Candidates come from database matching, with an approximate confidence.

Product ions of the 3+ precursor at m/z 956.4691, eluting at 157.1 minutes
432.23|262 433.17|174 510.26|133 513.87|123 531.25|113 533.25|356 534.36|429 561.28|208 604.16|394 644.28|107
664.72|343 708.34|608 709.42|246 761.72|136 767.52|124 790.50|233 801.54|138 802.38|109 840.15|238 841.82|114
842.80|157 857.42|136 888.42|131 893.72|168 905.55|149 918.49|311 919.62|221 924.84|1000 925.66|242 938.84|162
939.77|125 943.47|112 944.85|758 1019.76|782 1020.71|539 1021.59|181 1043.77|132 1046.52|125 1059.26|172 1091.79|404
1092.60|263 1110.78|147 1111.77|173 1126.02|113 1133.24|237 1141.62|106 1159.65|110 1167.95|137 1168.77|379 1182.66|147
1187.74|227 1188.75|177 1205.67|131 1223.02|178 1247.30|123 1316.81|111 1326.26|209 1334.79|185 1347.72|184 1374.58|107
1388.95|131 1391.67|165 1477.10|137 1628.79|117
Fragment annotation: 432.23 is y3 +EQR, 533.25 is y4 +T, 604.16 is y5 +A, 790.50 is y6 +W, 905.55 is y7 +D, 1091.79 is y9 +AD, 1205.67 is y10 +N, 1334.79 is y11 +E, 1391.67 is y12 +G, 761.72 is y13^2 +M, 561.28 is b3 +[TMT6plex]-AFI, 708.34 is b4 +F, 918.49 is b6 +PI, 1019.76 is b7 +T, 1187.74 is b9 +PA, 767.52 is b13^2, 1167.95 is b20^2, 888.42 is y7-17, 924.84 is y17^2 or b16^2, 709.42 is b4 13C, 919.62 is b6 13C, 1020.71 is b7 13C, 1092.60 is y9 13C, 1188.75 is b9 13C
Top candidate: [TMT6plex]-AFIFPITPASAMGENADDWATEQR (prob. 0.99)
Formula: C125[13C]4H192N31[15N]O40S; Theoretical neutral mass: 2866.3799 Da; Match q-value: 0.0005; Source protein: Pyruvate:ferredoxin oxidoreductase (PAPYR_12211, A0ABQ8U3W5)

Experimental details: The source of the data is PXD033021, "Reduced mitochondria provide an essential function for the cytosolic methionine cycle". The sample is from Paratrimastix pyriformis. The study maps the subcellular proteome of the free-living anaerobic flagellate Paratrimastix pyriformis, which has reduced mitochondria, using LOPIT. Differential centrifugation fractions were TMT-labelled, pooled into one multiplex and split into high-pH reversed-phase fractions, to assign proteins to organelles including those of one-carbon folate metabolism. Recorded for this sample: material: cells; tmt channels: differential centrifugation subcellular fractions (LOPIT). Protein digestion was performed with trypsin. Spectra from Orbitrap Fusion, fragmentation method CID. Fragment m/z values are accurate only to about 0.5.